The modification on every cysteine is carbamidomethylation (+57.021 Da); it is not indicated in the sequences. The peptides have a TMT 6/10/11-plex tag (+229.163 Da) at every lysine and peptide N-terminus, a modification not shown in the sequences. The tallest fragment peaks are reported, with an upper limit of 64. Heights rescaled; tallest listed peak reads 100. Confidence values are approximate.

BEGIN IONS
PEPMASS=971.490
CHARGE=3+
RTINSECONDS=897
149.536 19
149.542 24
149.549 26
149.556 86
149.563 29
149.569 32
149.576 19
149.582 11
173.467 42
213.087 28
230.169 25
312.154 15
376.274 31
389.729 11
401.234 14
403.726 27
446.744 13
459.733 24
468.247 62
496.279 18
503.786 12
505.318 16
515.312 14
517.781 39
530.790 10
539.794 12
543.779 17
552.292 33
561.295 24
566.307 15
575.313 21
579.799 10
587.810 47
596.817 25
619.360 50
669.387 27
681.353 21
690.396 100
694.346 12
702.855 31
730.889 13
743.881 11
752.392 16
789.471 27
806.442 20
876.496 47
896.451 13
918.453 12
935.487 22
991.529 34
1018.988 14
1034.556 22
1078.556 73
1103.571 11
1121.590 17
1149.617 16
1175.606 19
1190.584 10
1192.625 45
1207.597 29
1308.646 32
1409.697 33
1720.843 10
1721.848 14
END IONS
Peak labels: none
Rank 1: unidentified
Precursor neutral mass: 2911.448 Da

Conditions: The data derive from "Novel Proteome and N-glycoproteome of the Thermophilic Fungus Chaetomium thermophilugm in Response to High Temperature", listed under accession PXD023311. The sample material stems from Thermochaetoides thermophila. Sample details: strain: CGMCC 3.17990; material: mycelium; medium: CCM medium; time: 3 days growth; temperature: 30, 50 and 55 °C mixed in one TMT set; fraction: 1. Enzyme: trypsin. The instrument in this experiment was Q Exactive Plus; ions were fragmented by HCD.